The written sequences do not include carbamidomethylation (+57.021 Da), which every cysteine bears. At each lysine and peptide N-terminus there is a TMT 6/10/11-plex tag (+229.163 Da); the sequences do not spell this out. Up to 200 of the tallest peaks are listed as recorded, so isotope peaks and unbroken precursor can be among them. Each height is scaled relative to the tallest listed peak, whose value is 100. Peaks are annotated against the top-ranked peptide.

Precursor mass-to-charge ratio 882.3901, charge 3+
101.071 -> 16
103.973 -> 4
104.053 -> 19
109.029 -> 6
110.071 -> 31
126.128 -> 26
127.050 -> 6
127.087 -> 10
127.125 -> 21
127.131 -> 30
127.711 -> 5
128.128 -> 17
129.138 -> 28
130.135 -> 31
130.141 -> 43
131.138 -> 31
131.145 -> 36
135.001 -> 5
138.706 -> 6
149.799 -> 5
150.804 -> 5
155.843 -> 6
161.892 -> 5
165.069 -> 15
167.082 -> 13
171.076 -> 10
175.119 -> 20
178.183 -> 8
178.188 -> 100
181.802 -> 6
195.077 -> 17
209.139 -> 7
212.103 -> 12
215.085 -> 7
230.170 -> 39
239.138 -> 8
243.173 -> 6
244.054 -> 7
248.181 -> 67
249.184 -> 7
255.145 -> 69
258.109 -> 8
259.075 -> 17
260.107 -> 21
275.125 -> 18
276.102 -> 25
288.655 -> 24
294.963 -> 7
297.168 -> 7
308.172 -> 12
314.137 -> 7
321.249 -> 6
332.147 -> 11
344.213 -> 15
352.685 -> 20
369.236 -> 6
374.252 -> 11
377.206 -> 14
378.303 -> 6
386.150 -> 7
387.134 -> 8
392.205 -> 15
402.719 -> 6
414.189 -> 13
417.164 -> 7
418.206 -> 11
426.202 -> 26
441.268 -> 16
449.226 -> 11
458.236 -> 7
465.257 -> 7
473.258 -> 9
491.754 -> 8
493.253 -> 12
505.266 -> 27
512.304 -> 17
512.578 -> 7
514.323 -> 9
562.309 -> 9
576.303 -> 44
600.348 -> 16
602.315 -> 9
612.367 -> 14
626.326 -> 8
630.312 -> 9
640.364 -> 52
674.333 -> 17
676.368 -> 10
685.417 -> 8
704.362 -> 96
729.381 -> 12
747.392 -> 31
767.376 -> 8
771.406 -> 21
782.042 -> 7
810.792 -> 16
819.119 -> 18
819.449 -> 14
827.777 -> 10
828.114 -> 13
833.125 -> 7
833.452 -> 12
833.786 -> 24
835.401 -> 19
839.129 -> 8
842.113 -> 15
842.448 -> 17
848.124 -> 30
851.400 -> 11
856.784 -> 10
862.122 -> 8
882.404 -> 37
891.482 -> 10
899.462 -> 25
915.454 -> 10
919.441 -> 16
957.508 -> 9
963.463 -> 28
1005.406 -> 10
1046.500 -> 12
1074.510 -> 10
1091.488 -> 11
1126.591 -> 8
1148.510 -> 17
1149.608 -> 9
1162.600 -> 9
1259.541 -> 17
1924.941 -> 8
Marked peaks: 255.145 y(2) | 392.205 y(3) | 449.226 y(4) | 562.309 y(5) | 747.392 y(8) | 919.441 y(10) | 1091.488 y(12) | 1148.510 y(13) | 377.206 b(1) | 505.266 b(2) | 576.303 b(3) | 704.362 b(4) | 835.401 b(5) | 963.463 b(6) | 1259.541 y(14)-NH3 | 441.268 b(2)-CH4SO | 512.304 b(3)-CH4SO | 640.364 b(4)-CH4SO | 771.406 b(5)-CH4SO | 899.462 b(6)-CH4SO | 1046.500 b(7)-CH4SO | 676.368 a(4) | 308.172 int(LGH) | 332.147 int(GHH) | 101.071 imm Q | 104.053 imm M | 110.071 imm H | 230.170 tag ion | 126.128 tag reporter | 127.125 tag reporter | 127.131 tag reporter | 128.128 tag reporter | 129.138 tag reporter | 130.135 tag reporter | 130.141 tag reporter | 131.138 tag reporter | 131.145 tag reporter
Sequence: M[+15.9949]QAQMQM[+15.9949]QMQGGDGDGGALGHHV (confidence 60%) or M[+15.9949]QAQMQMQM[+15.9949]QGGDGDGGALGHHV (confidence 40%)
Too few site-determining ions to place the modification firmly.
Protein match: Septin-2 (SEPTIN2, Q15019)
Organism: Homo sapiens
Measured neutral mass: 2644.148 Da

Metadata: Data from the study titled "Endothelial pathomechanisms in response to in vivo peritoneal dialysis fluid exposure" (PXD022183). The biological source of the sample is Homo sapiens. Digestion was done with trypsin. Fragment spectra were generated by HCD and measured on Q Exactive.